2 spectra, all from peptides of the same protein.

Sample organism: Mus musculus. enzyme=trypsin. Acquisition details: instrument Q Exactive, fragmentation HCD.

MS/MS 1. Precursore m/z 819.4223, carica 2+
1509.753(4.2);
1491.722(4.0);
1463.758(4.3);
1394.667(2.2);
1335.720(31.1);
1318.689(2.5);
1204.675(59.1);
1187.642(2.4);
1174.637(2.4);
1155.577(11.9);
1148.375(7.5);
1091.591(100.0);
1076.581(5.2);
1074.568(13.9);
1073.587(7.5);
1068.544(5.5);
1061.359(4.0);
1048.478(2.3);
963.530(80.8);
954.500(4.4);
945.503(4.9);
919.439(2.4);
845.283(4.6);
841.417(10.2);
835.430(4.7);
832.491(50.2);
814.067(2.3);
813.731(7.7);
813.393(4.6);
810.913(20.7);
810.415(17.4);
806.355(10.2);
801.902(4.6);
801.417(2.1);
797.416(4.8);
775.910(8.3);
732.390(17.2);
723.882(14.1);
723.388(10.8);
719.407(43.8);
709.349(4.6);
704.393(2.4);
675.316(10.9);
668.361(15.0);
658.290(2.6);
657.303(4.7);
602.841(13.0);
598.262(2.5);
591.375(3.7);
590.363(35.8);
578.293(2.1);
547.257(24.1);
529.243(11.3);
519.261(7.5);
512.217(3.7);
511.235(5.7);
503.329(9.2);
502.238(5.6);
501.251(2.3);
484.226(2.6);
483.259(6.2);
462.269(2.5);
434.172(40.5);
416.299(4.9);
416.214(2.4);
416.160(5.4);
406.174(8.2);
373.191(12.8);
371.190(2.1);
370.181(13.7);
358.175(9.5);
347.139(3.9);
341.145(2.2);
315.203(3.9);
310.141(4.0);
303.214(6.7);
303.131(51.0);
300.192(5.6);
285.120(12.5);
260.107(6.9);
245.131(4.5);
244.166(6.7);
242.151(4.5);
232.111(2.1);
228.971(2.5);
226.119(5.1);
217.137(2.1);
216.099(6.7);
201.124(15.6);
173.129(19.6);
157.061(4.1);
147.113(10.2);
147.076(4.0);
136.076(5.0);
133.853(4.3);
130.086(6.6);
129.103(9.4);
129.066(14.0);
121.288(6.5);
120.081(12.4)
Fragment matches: 129.103 is y(1)-H2O | 130.086 is y(1)-NH3 | 147.076 is a(2) | 147.113 is y(1) | 157.061 is b(2)-H2O | 173.129 is SL-CO internal | 201.124 is SL internal | 216.099 is SQ internal | 217.137 is ML-CO internal | 232.111 is QM-CO internal | 242.151 is LQ internal | 245.131 is ML internal | 260.107 is QM internal | 285.120 is b(3)-H2O | 303.131 is b(3) | 303.214 is y(2) | 347.139 is SQM internal | 373.191 is QML internal | 406.174 is a(4) | 416.160 is b(4)-H2O | 416.299 is y(3) | 434.172 is b(4) | 501.251 is QMLQ internal | 502.238 is QMLE internal | 503.329 is y(4) | 519.261 is a(5) | 529.243 is b(5)-H2O | 547.257 is b(5) | 590.363 is y(5) | 602.841 is y(10)++ | 657.303 is b(6)-H2O | 658.290 is b(6)-NH3 | 668.361 is y(11)++ | 675.316 is b(6) | 719.407 is y(6) | 723.388 is y(12)-H2O++ | 723.882 is y(12)-NH3++ | 732.390 is y(12)++ | 775.910 is y(13)++ | 806.355 is b(7) | 810.415 is prec-H2O++ | 810.913 is prec-NH3++ | 832.491 is y(7) | 919.439 is b(8) | 963.530 is y(8) | 1048.478 is b(9) | 1073.587 is y(9)-H2O | 1074.568 is y(9)-NH3 | 1091.591 is y(9) | 1187.642 is y(10)-NH3 | 1204.675 is y(10) | 1318.689 is y(11)-NH3 | 1335.720 is y(11) | 1491.722 is b(13)
Shortlist:
#1 SSQMLQMLESSLRK - high, 99%

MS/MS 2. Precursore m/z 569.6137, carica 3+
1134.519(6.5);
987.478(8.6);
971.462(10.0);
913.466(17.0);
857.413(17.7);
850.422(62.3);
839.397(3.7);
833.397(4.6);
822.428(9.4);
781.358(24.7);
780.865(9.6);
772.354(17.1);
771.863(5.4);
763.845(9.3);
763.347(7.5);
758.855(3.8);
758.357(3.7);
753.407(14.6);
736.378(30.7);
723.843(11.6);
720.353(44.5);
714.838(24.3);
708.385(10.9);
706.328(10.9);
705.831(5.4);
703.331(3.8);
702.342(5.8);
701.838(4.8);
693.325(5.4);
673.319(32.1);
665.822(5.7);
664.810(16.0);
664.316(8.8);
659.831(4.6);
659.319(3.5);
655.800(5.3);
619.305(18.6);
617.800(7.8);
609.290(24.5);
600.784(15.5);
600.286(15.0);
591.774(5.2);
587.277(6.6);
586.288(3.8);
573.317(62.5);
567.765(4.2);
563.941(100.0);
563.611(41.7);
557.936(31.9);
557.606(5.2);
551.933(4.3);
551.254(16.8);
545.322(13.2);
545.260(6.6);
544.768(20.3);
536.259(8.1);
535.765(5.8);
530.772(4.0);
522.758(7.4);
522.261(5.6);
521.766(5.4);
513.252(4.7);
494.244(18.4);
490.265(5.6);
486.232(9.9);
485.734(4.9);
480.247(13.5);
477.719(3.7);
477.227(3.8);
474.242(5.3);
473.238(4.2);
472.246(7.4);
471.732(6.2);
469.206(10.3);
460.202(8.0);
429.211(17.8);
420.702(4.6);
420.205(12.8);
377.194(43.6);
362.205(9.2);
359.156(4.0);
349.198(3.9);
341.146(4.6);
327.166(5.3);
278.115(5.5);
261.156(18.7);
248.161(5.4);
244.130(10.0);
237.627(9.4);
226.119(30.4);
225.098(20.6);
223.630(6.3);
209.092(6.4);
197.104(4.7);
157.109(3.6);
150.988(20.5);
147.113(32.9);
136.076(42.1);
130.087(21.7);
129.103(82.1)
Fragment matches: 129.103 is y(1)-H2O | 130.087 is y(1)-NH3 | 136.076 is imm Y | 147.113 is y(1) | 197.104 is b(2)-NH3 | 237.627 is b(4)++ | 244.130 is y(2)-NH3 | 261.156 is y(2) | 278.115 is YN internal | 341.146 is TEQ-H2O internal | 349.198 is a(3) | 359.156 is TEQ internal | 362.205 is y(3) | 377.194 is b(3) | 420.205 is y(7)-H2O++ | 429.211 is y(7)++ | 460.202 is TEQT internal | 473.238 is y(4)-NH3 | 474.242 is b(4) | 477.227 is y(8)-H2O++ | 477.719 is y(8)-NH3++ | 485.734 is b(8)-NH3++ | 486.232 is y(8)++ | 490.265 is y(4) | 494.244 is b(8)++ | 535.765 is b(9)-H2O++ | 536.259 is b(9)-NH3++ | 544.768 is b(9)++ | 545.322 is a(5) | 563.611 is prec-H2O+++ | 563.941 is prec-NH3+++ | 567.765 is y(9)++ | 573.317 is b(5) | 600.286 is b(10)-H2O++ | 600.784 is b(10)-H2O++ M+1 | 609.290 is b(10)++ | 619.305 is y(5) | 664.316 is b(11)-H2O++ | 664.810 is b(11)-NH3++ | 665.822 is y(11)++ | 673.319 is b(11)++ | 702.342 is y(6)-H2O | 703.331 is y(6)-NH3 | 708.385 is a(6) | 714.838 is b(12)-H2O++ | 720.353 is y(6) | 723.843 is b(12)++ | 736.378 is b(6) | 771.863 is b(13)-H2O++ | 772.354 is b(13)-NH3++ | 780.865 is b(13)++ | 822.428 is a(7) | 833.397 is b(7)-NH3 | 839.397 is y(7)-H2O | 850.422 is b(7) | 857.413 is y(7) | 971.462 is y(8) | 987.478 is b(8) | 1134.519 is y(9)
Shortlist:
#1 RGYPVYNHTEQTNK - high, 99%

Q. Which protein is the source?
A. Glycine N-acyltransferase-like protein (Gm4952, Q5FW57).

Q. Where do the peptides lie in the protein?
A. SSQMLQMLESSLRK (6-19), RGYPVYNHTEQTNK (257-270).

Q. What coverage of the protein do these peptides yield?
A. 28 out of 296 residues (9%).